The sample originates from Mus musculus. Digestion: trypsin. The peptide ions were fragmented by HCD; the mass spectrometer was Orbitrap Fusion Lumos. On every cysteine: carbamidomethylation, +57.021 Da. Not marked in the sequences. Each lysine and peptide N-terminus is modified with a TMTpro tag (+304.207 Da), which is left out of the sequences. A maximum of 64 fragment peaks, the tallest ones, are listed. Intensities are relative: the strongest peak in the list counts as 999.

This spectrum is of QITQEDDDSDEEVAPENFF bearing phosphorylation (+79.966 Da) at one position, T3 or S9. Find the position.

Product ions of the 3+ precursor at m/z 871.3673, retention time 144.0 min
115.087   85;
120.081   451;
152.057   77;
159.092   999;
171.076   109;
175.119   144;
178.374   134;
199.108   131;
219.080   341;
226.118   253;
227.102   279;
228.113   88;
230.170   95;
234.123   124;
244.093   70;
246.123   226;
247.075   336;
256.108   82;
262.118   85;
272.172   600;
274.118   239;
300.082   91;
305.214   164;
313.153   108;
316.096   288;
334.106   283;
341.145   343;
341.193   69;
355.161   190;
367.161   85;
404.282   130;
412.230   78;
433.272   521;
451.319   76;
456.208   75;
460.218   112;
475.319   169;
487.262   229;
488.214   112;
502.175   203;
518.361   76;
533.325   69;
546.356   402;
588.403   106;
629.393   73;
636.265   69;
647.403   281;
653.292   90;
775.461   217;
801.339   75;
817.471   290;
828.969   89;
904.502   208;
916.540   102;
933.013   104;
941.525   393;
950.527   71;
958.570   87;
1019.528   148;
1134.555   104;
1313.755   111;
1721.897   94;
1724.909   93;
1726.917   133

The peptide is QITQEDDDS(ph)DEEVAPENFF, with the modification on S9. What is seen for b3+ at 647.403, b4+ at 775.461 and b5+ at 904.502 fits S9 and does not fit T3.

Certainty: 99%
Fragment ions: imm F = 120.08; tag ion = 305.21; y2+ = 313.15; internal-PEN = 341.15; b1+ = 433.27; internal-PENF = 488.21; a2+ = 518.36; b2+ = 546.36; b3-H2O+ = 629.39; y5-NH3+ = 636.27; b3+ = 647.40; y5+ = 653.29; b4+ = 775.46; b5+ = 904.50; b6+ = 1019.53; b7+ = 1134.56